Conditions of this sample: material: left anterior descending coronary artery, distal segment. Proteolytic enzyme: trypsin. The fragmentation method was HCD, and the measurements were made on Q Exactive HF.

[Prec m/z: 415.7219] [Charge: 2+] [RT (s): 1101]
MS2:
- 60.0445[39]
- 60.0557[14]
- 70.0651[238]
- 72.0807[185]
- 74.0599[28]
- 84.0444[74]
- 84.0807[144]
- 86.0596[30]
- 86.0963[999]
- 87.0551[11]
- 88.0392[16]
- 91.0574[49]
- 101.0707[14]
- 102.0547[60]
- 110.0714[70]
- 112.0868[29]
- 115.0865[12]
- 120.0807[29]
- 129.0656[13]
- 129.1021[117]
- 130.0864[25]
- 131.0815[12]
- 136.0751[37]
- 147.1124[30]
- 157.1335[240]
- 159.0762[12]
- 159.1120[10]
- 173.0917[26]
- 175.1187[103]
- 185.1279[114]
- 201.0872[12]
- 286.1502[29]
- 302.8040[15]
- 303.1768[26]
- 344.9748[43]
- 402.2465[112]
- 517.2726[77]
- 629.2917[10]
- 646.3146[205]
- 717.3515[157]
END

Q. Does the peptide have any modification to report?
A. Modifications to report: none.

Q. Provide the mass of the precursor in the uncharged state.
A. The value is 829.429 Da, the product of (m/z − 1.00728) and 2.

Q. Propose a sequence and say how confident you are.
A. LAEDVQR, 0.99

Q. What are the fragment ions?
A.
72.08  Imm-V
84.04  Imm-E-H2O
86.10  Imm-L/I
88.04  Imm-D
101.07  Imm-Q
102.05  Imm-E
112.09  Imm-R-NH3
157.13  a2
173.09  internal AE-CO
175.12  y1
185.13  b2
201.09  internal AE
286.15  y2-NH3
303.18  y2
402.25  y3
517.27  y4
629.29  y5-NH3
646.31  y5
717.35  y6

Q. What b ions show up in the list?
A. b2.

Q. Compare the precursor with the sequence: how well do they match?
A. Theory gives m/z 415.7220; the error is then -0.2 ppm.

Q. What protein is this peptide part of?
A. EMILIN-1 (EMILIN1, Q9Y6C2), residues 206 to 212.

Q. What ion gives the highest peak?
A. m/z 86.0963 = Imm-L/I; the immonium ion of leucine or isoleucine.